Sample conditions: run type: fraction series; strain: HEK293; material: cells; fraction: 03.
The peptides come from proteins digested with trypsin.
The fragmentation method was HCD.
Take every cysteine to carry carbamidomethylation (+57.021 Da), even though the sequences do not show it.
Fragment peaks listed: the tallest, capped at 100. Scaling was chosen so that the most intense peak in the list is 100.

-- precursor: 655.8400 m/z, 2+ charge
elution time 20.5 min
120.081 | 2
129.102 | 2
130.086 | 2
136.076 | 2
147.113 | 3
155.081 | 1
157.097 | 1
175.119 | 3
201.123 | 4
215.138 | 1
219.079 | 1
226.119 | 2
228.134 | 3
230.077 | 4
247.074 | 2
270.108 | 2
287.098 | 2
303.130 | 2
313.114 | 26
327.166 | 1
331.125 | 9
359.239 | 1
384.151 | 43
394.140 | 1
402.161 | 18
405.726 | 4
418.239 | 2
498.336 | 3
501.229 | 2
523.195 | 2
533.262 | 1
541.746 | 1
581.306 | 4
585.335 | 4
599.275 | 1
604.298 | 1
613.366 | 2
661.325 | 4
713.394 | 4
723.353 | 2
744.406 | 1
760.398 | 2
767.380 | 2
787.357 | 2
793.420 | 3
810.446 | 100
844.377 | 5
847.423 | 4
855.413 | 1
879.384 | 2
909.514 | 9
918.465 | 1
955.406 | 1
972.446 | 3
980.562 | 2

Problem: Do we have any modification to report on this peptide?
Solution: Yes, the following: carbamylation on the N-terminus.

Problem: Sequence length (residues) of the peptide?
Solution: 13 amino acid residues.

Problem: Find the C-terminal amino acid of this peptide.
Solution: R (arginine).

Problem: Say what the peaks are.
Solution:
175.119  y1
359.239  y3
585.335  y5
713.394  y7
810.446  y8
405.726  y8^2+
909.514  y9
230.077  b2
331.125  b3
402.161  b4
501.229  b5
793.420  y8-17
313.114  b3-18
384.151  b4-18
303.130  a3
155.081  int. PG
226.119  int. PGA

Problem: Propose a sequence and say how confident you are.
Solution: (+43.01)-GETAVPGAPEALR, confident, 99%

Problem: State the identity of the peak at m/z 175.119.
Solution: That's y1 at m/z 175.119, in other words the last residue (R), charge 1+.

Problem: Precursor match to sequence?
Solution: Referenced to the computed m/z of 655.8386, the error is +2.1 ppm.